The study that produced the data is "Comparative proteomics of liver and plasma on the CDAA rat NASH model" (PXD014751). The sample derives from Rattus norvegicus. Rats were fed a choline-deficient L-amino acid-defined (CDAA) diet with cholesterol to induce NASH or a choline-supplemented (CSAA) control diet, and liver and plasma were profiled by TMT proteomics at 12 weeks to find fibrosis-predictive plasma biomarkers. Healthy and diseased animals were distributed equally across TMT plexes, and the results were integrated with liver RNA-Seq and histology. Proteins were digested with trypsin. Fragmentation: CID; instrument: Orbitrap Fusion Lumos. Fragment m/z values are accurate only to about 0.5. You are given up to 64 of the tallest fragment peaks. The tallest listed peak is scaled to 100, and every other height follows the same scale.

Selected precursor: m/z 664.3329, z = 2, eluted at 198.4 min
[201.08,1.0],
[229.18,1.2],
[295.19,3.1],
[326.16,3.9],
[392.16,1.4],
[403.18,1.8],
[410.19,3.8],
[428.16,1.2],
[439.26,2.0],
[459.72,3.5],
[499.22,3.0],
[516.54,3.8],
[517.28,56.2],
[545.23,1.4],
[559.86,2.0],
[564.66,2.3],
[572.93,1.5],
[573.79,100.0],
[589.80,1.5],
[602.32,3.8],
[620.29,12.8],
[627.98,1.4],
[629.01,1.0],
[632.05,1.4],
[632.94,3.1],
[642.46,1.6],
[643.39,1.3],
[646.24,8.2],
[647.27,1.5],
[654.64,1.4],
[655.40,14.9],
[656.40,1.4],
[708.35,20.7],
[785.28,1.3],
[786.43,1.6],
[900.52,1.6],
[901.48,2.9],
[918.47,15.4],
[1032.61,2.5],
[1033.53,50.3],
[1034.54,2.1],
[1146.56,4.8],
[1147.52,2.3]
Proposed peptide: (+229.16)-AEDYPIDLY (99%)
Precursor mass error: -2.6 ppm; Backbone bonds with an ion: 5 of 8; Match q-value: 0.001; Protein: Integrin beta-1 (Itgb1, P49134); Position in protein: 138-146; Measured neutral mass: 1326.651 Da; Peptide ends: one end was not made by the enzyme
Peak labels: 295.19 (y2), 410.19 (y3), 517.28 (a3), 545.23 (b3), 602.32 (y5-H2O), 620.29 (y5), 655.40 (p-H2O(2+)), 708.35 (b4), 901.48 (b6-NH3), 918.47 (b6), 1033.53 (b7), 1034.54 (b7 13C), 1146.56 (b8), 1147.52 (b8 13C)